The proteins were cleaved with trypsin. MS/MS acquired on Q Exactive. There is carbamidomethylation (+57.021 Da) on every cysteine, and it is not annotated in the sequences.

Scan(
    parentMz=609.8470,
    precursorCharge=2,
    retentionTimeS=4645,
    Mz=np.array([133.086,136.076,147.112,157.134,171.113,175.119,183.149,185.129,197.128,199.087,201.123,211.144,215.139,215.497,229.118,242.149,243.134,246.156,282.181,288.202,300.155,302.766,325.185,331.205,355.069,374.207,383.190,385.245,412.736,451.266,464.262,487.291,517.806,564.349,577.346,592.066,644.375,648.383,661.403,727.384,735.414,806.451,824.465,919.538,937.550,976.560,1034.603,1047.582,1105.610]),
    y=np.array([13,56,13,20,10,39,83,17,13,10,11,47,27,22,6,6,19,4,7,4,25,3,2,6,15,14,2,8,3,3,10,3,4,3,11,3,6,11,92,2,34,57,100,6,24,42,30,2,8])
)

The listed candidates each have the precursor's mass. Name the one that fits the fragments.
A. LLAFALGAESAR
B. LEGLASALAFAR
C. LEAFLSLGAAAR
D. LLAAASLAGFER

Choice B (LEGLASALAFAR). Count the b and y ions that match: 3 for A, 11 for B, 5 for C and 2 for D.

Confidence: 99%
Fragment matches:
| m/z | ion |
|---|---|
| 175.119 | y1 |
| 246.156 | y2 |
| 464.262 | y4 |
| 577.346 | y5 |
| 648.383 | y6 |
| 735.414 | y7 |
| 806.451 | y8 |
| 919.538 | y9 |
| 976.560 | y10 |
| 243.134 | b2 |
| 300.155 | b3 |
| 451.266 | y9-18^2+ |
| 215.139 | a2 |
| 242.149 | internal GLA |